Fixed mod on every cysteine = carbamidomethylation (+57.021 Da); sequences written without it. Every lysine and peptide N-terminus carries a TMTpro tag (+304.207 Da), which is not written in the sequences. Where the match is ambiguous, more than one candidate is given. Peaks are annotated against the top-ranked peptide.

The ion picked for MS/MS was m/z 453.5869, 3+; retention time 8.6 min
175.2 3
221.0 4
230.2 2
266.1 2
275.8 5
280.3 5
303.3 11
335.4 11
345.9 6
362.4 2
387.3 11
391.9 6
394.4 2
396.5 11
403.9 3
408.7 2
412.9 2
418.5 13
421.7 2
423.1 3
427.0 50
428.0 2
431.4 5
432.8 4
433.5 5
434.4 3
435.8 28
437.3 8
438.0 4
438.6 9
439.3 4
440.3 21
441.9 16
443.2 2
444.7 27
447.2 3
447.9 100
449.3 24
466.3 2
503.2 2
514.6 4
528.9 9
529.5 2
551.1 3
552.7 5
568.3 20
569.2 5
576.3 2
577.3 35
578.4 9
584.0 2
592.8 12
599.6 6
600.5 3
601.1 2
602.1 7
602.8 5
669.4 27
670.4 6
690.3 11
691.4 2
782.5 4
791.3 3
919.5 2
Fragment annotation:
* 175.2 = y1+
* 303.3 = y2+
* 440.3 = y3+
* 568.3 = y4+
* 669.4 = y5+
* 335.4 = y5++
* 782.5 = y6+
* 362.4 = b1+
* 449.3 = b2+
* 577.3 = b3+
* 690.3 = b4+
* 345.9 = b4++
* 396.5 = b5++
* 919.5 = b6+
* 528.9 = b7++
* 592.8 = b8++
* 431.4 = b2-H2O+
* 387.3 = b5-H2O++
* 447.9 = parent-H2O+++
* 569.2 = y4+ M+1
* 578.4 = b3+ M+1
* 670.4 = y5+ M+1
* 691.4 = b4+ M+1
Proposed peptide: GSQLTQHQR (very high, 99%)
Calculated monoisotopic mass: 1357.7387 Da; Precursor error: +0.1 ppm; Intensity explained: 57%; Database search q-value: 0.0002; Order not fixed by the main ion series: none

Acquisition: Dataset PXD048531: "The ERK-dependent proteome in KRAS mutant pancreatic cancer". The analysed material came from Homo sapiens. Sample conditions: material: cultured cells; health: pancreatic ductal adenocarcinoma (KRAS mutant); extract: total peptides (global proteome); multiplexed conditions: SCH772984 1 uM vs vehicle (DMSO), 1 h and 24 h; fraction: 16. Proteins were proteolysed with trypsin. Instrument and fragmentation method: Orbitrap Fusion Lumos, CID. Fragment tolerance: 0.5 m/z.